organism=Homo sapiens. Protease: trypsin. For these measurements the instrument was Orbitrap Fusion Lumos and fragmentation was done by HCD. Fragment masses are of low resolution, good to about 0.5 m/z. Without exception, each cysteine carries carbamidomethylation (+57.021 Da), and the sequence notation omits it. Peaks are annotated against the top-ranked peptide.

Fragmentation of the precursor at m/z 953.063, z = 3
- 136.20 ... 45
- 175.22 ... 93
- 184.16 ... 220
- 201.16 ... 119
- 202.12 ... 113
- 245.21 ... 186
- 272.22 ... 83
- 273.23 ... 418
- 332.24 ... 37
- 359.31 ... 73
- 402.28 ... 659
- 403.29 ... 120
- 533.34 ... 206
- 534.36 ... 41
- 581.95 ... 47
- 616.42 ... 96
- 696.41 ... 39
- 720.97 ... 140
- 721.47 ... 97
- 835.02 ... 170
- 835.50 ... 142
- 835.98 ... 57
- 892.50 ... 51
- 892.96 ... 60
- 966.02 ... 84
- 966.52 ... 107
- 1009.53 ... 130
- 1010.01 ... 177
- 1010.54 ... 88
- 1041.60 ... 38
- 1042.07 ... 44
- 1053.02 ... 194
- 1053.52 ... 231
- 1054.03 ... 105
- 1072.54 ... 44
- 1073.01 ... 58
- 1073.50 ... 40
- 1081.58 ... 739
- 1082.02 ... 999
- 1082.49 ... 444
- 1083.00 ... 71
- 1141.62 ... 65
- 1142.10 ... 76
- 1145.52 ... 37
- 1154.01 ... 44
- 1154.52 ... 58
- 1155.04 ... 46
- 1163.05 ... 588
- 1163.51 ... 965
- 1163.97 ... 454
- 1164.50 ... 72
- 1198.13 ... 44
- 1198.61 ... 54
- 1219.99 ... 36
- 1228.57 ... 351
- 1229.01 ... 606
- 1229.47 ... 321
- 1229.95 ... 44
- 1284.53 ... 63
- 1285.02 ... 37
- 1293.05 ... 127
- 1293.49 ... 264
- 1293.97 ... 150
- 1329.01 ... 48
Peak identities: 175.22 = y1 +R; 616.42 = y4 +YYD; 581.95 = y8++; 720.97 = y10++ +YD; 835.02 = y12++ +LD; 892.50 = y13++ +D; 966.02 = y14++ +F; 1009.53 = y15++ +S; 1053.02 = y16++ +S; 1081.58 = y17++ +G; 1163.05 = y18++ +Y; 1228.57 = y19++ +M; 1293.49 = y20++ +E; 1329.01 = y21++ +A; 273.23 = b3 +(+43.01)-SAA; 402.28 = b4 +E; 533.34 = b5 +M; 696.41 = b6 +Y; 272.22 = y2-H2O; 1145.52 = y8-NH3; 1072.54 = y17-H2O++; 184.16 = b2-H2O; 245.21 = a3; 136.20 = immonium Y; 403.29 = b4 isotope; 534.36 = b5 isotope
Call: (+43.01)-SAAEMYGSSFDLDYDFQRDYYDR, good
Intensity explained: 44%; Protein: Isoform C1 of Heterogeneous nuclear ribonucleoproteins C1/C2 (HNRNPC, P07910-2); Residues: 100-122; Organism: Homo sapiens; Measured neutral mass: 2856.167 Da; Residues the ladder does not order: S1-A2, L12-D13, Y14-D15, F16-D19, Y20-D22